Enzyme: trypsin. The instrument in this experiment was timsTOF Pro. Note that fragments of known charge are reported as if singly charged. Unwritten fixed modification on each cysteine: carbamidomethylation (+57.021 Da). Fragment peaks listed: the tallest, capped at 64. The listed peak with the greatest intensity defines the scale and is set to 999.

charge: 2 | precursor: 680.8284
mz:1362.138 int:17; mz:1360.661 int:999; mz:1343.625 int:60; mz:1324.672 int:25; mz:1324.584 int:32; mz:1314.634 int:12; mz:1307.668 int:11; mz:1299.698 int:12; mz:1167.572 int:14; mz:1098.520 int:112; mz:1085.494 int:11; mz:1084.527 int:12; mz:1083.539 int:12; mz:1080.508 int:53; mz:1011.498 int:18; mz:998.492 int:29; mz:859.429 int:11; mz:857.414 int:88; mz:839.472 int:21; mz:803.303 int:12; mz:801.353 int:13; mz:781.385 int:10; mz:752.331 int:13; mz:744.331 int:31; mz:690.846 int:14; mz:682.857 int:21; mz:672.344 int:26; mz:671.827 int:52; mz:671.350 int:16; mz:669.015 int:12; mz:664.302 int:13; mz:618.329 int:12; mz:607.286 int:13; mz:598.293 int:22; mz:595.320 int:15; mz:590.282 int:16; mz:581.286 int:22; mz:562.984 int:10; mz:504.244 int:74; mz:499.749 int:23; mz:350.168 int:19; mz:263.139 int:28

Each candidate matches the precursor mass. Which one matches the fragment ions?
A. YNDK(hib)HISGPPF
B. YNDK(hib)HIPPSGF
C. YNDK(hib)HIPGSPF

YNDK(hib)HIPGSPF, candidate C. The b and y ion matches total 7 for A, 5 for B and 9 for C.

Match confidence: 0.90
Peaks accounted for: y2 = 263.139; y3 = 350.168; y5 = 504.244; b10++ = 598.293; precursor-H2O++ = 671.827; b5 = 744.331; b6 = 857.414; b8 = 1011.498; b9-H2O = 1080.508; y9 = 1083.539; b9 = 1098.520; precursor = 1360.661